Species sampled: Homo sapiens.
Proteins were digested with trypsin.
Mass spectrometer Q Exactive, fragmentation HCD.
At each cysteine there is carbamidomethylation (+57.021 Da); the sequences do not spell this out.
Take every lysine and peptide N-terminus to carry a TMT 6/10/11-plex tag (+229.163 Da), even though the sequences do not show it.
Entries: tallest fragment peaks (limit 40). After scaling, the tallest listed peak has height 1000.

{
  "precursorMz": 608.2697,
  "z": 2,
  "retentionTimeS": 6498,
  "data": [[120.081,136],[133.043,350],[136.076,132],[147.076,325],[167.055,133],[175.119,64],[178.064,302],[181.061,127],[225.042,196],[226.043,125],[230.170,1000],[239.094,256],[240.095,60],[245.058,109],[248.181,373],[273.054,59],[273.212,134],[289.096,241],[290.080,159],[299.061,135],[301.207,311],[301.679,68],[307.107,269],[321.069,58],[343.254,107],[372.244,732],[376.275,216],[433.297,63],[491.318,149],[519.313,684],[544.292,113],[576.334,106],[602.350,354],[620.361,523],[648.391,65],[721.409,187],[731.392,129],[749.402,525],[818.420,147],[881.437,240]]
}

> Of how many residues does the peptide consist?
8 residues.

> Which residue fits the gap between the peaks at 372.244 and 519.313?
The interval measures 147.069 and matches phenylalanine (F), residue mass 147.068.

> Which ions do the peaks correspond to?
120.081 Imm-F
133.043 Imm-C(cam)
147.076 y1
230.170 whole tag
273.212 a1
289.096 y2-H2O
290.080 y2-NH3
301.207 b1
307.107 y2
321.069 internal CC
372.244 b2
491.318 a3
519.313 b3
602.350 b4-H2O
620.361 b4
721.409 a5
731.392 b5-H2O
749.402 b5

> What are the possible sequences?
#1 AAFTECCQ: confident

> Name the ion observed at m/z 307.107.
m/z: 307.107 | Ion: y2 | Description: the last 2 residues (CQ), charge 1+

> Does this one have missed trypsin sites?
No missed sites.

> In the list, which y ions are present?
y1 and y2.